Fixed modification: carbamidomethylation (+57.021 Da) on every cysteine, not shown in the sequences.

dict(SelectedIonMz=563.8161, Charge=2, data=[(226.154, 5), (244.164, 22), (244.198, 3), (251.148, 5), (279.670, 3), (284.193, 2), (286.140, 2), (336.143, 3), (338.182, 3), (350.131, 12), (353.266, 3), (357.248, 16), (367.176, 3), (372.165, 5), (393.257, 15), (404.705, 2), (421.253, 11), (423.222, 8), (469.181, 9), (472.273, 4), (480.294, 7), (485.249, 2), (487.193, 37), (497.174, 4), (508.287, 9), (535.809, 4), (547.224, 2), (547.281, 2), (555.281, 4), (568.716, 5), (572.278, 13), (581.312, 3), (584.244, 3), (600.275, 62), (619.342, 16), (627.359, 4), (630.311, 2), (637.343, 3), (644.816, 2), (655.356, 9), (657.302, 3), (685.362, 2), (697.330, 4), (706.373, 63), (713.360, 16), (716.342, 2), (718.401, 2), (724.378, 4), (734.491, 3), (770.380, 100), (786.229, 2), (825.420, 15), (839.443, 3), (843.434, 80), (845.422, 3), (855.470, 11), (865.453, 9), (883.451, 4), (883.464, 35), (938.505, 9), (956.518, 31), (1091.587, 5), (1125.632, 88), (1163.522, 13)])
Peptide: GLLHSFDLPK - 99%
Modified residues: none
Elemental formula: C53H83N13O14
Monoisotopic mass: 1125.6182 Da
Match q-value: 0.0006
Taxon: Mus musculus
Residues the ladder does not order: G1-L2, P9-K10
Fragment assignments: 226.154: y2-H2O, 244.164: y2, 251.148: internal-LH, 284.193: b3, 338.182: internal-LHS, 350.131: internal-SFD, 357.248: y3, 372.165: internal-HSF, 393.257: a4, 421.253: b4, 472.273: y4, 480.294: a5, 485.249: internal-LHSF, 487.193: internal-HSFD, 508.287: b5, 619.342: y5, 627.359: a6, 637.343: b6-H2O, 655.356: b6, 706.373: y6, 770.380: b7, 825.420: y7-H2O, 843.434: y7, 855.470: a8, 865.453: b8-H2O, 883.464: b8, 938.505: y8-H2O, 956.518: y8

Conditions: Species: Mus musculus. Sample conditions: treatment: proximity-dependent biotinylation of Lima1 interactors; extract: anti-biotin antibody enrichment of biotinylated peptides. Protease used: trypsin. The instrument in this experiment was timsTOF Pro. The software merged each recognised isotope cluster into one peak at charge 1.